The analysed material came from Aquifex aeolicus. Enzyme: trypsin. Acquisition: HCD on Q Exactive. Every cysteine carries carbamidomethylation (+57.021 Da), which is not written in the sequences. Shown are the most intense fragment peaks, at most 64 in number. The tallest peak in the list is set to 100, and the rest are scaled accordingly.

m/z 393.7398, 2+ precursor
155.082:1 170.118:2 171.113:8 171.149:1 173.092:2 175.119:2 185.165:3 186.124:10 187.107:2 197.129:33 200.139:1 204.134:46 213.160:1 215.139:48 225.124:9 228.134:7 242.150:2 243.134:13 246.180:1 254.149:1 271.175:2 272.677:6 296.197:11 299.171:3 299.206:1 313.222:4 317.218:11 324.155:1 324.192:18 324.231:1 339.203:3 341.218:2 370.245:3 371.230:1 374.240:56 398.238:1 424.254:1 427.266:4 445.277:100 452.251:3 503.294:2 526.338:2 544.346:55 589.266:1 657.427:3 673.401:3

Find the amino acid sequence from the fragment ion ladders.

Precursor record: m/z 393.7398 | charge 2+ | neutral mass 785.465 Da.

Reading from the C-terminal end, the y series starts at water plus a proton (19.018):
y2 204.134: +185.116 = maybe G + K; order not shown
y3 317.218: +113.084 = L/I
y4 374.240: +57.022 = G
y5 445.277: +71.037 = A
y6 544.346: +99.069 = V
y7 657.427: +113.081 = L/I
Subtracting the last y ion from MH+: 129.05 = E

What the steps support is ELVAGL[185.116]; they leave the rest open. Each L may be isoleucine.

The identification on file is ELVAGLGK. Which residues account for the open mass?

- GK: calculated 185.116, observed 185.116
Total: 785.465 Da calculated, 785.465 Da from the precursor.

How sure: 99%
Fragment assignments: 204.134 -> y2; 317.218 -> y3; 374.240 -> y4; 445.277 -> y5; 544.346 -> y6; 272.677 -> y6++; 657.427 -> y7; 243.134 -> b2; 186.124 -> y2-H2O; 187.107 -> y2-NH3; 299.206 -> y3-H2O; 225.124 -> b2-H2O; 324.192 -> b3-H2O; 452.251 -> b5-H2O; 215.139 -> a2; 171.113 -> int VA; 185.165 -> int LV-CO; 213.160 -> int LV; 228.134 -> int VAG; 242.150 -> int AGL; 299.171 -> int AGLG; 341.218 -> int LVAG